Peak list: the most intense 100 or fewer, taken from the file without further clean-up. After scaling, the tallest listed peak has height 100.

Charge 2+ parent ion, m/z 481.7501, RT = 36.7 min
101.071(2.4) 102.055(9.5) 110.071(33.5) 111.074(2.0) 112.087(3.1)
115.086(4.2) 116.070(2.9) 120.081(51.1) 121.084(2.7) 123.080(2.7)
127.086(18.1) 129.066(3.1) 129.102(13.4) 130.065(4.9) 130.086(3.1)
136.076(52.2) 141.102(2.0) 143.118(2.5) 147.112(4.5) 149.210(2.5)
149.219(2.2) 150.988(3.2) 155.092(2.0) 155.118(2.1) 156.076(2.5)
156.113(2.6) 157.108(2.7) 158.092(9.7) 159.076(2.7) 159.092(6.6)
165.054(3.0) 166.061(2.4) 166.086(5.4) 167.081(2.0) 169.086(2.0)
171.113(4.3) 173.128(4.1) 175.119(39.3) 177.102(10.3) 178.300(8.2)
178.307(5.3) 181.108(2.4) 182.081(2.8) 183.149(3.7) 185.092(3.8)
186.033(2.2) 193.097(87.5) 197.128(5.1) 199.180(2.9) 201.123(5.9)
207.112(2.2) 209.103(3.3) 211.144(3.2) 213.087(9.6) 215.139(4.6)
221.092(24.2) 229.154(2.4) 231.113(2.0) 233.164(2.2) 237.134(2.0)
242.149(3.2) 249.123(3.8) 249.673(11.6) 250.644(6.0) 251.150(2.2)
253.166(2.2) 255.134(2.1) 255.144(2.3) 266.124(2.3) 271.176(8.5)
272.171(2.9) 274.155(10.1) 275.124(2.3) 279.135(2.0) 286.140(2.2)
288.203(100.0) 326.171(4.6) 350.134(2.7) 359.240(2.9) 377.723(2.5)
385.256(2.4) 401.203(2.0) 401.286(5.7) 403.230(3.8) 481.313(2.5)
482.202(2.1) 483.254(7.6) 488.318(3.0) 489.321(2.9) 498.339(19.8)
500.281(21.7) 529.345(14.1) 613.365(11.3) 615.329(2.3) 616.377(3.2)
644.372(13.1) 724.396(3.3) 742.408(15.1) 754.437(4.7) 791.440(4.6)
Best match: GYELPDIR [very high]
Elemental formula: C43H67N11O14; Calculated mass: 961.4869 Da; Explained intensity: 51%; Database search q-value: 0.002; Protein match: Large ribosomal subunit protein uL15m (O3P69_012214, A0AAW0TC55); Protein's organism: Scylla paramamosain; Precursor neutral mass: 961.486 Da; Specificity: one end was not made by the enzyme; Stretches of unproven order: G1-Y2
Peak labels: 288.203 y2, 193.097 a2, 136.076 Imm-Y, 175.119 y1, 221.092 b2, 500.281 y4, 742.408 y6, 613.365 y5, 158.092 y1-17, 213.087 int. PD, 102.055 Imm-E, 271.176 y2-17, 250.644 y4^2+, 326.171 int. LPD, 403.230 y3, 185.092 int. PD-28, 183.149 int. LP-28, 724.396 y6-18, 211.144 int. LP, 112.087 Imm-R-17, 157.108 y1-18, 350.134 b3

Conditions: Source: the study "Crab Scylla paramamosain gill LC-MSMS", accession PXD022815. Species of origin: Scylla paramamosain. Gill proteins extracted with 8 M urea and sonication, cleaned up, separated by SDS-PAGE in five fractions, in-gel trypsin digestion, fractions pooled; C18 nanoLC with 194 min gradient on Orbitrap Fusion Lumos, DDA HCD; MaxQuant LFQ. Proteins were subjected to digestion with trypsin. How were the spectra acquired? On Orbitrap Fusion Lumos, using HCD.